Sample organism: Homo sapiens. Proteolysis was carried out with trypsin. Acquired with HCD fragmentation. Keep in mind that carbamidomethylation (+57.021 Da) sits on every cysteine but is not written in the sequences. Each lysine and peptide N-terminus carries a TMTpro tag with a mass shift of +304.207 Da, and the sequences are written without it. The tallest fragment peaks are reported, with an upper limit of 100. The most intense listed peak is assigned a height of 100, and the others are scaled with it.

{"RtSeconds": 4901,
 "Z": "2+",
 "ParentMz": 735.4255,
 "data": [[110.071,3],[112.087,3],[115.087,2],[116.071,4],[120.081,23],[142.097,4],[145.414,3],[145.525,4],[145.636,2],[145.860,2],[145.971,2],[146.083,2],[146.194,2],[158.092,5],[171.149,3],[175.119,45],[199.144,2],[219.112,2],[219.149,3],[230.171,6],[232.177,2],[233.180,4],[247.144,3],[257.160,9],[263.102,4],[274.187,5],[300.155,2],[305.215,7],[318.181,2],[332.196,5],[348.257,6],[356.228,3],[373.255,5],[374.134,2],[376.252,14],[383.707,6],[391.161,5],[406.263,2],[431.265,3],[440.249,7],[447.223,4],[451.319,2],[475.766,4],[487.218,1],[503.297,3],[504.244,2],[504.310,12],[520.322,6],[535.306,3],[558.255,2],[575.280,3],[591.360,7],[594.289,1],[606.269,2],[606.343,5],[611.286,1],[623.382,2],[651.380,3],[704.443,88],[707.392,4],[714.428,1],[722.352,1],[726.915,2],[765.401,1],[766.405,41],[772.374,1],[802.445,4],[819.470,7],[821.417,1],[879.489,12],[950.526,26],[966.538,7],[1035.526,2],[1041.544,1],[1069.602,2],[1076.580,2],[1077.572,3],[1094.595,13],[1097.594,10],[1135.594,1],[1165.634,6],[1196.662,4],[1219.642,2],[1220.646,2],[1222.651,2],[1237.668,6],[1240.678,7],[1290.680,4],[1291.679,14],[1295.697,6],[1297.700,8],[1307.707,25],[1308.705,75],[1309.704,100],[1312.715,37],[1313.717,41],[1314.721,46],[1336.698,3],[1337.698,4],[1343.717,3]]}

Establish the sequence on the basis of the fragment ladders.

Precursor m/z 735.4255 at 2+ works out to 1468.836 Da neutral mass.

For the y series, read from the C-terminus and start from water plus a proton (19.018):
y1 175.119: +156.101 = R
y2 274.187: +99.068 = V
y3 373.255: +99.068 = V
y4 520.322: +147.067 = F
y5 591.360: +71.038 = A
y6 704.443: +113.083 = L/I
y7 819.470: +115.027 = D
y8 966.538: +147.068 = F
y9 1094.595: +128.057 = Q
Whole peptide (MH+) minus the last y ion: 375.25 = A with the terminal +304.21

From a start of one proton (1.007), the b ions read from the N-terminal end:
b1 376.252: +375.245 = A with the terminal +304.21
b2 504.310: +128.058 = Q
b3 651.380: +147.070 = F
b4 766.405: +115.025 = D
b5 879.489: +113.084 = L/I
b6 950.526: +71.037 = A
b7 1097.594: +147.068 = F
b8 1196.662: +99.068 = V
What is left from the last b ion to MH+ less water: 255.17 = a gap consistent with R + V

Peptide match AQFDLAFVVR; calc. mass 1468.836 Da. The steps do not tell L from I, so the letters chosen there are not shown by the ladders.

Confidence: confident
Fragment annotation:
175.119 y1
274.187 y2
373.255 y3
520.322 y4
591.360 y5
704.443 y6
819.470 y7
966.538 y8
1094.595 y9
376.252 b1
504.310 b2
651.380 b3
766.405 b4
879.489 b5
950.526 b6
1097.594 b7
1196.662 b8
158.092 y1-NH3
257.160 y2-NH3
356.228 y3-NH3
503.297 y4-NH3
802.445 y7-NH3
1076.580 y9-H2O
1077.572 y9-NH3
348.257 a1
623.382 a3
1069.602 a7
726.915 precursor-NH3++
171.149 VV-CO internal
199.144 VV internal
219.112 AF internal
219.149 FV-CO internal
247.144 FV internal
263.102 FD internal
300.155 DLA internal
318.181 AFV internal
332.196 LAF internal
391.161 QFD internal
431.265 LAFV internal
447.223 FDLA internal
504.244 QFDL internal
112.087 R-NH3 immonium
120.081 F immonium
305.215 tag ion